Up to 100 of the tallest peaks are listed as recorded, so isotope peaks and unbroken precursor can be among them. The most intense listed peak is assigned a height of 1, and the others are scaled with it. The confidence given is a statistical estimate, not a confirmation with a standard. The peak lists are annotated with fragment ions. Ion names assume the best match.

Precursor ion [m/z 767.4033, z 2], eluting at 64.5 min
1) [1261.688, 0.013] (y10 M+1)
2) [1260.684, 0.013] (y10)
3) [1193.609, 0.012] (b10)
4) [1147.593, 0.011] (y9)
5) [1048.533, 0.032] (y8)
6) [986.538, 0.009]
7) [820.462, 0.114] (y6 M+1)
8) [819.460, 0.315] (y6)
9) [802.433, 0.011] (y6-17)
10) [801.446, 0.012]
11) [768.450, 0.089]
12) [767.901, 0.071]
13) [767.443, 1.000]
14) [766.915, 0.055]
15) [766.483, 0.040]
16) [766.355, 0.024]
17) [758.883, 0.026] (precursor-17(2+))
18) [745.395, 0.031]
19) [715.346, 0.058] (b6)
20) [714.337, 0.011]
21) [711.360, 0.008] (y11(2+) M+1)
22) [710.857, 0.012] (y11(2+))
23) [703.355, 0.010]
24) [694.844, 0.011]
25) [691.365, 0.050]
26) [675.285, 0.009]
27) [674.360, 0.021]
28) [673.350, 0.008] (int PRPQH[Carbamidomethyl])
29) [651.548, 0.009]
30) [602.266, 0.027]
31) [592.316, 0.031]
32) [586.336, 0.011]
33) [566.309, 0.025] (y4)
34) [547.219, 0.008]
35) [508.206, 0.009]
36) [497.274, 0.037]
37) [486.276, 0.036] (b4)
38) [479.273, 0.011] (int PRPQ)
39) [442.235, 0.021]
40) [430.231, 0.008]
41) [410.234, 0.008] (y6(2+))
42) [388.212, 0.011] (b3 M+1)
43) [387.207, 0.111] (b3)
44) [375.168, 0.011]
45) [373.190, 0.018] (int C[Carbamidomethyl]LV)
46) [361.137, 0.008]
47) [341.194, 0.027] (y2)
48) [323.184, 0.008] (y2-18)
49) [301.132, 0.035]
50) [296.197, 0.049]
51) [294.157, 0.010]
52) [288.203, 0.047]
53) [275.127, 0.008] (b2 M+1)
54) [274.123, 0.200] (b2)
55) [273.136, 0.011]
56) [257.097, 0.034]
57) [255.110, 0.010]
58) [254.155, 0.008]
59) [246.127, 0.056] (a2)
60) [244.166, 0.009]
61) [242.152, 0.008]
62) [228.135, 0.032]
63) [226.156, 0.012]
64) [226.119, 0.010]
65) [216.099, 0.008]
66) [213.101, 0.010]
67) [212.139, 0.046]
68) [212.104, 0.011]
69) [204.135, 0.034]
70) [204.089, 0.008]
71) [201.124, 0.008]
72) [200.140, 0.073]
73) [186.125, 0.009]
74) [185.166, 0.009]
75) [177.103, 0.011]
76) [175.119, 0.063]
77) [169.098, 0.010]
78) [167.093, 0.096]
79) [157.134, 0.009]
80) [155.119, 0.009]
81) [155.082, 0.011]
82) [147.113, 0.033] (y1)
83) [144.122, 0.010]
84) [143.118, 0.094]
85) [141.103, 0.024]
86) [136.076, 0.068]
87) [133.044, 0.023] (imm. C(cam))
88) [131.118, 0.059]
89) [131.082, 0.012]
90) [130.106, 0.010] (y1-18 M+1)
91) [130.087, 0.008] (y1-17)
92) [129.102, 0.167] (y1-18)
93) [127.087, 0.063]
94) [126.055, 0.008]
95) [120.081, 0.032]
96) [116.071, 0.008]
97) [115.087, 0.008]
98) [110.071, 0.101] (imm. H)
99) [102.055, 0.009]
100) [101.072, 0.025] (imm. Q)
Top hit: IC[Carbamidomethyl]LVNDPRPQH[Carbamidomethyl]K - 0.90
Modified residues: carbamidomethylation on C2 and carbamidomethylation on H11
Calculated monoisotopic mass: 1532.7882 Da
Precursor error: +2.5 ppm
Intensity explained: 36%
Backbone bonds with an ion: 8 of 11
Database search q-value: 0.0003
From protein: Bleomycin hydrolase (BLMH, Q13867)
Position in protein: 268-279
Taxon: Homo sapiens

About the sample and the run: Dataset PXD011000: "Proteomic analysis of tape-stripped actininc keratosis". The sample comes from Homo sapiens. Tape-stripped stratum corneum; RapiGest extraction with sonication and heating, TCEP reduction, iodoacetamide alkylation, trypsin digestion, Oasis HLB desalting; label-free LC-MS/MS on Q Exactive. Sample conditions: material: skin stratum corneum (tape strip); clinical group: actinic keratosis lesion. The enzyme used for digestion was trypsin. Measured on Q Exactive (HCD).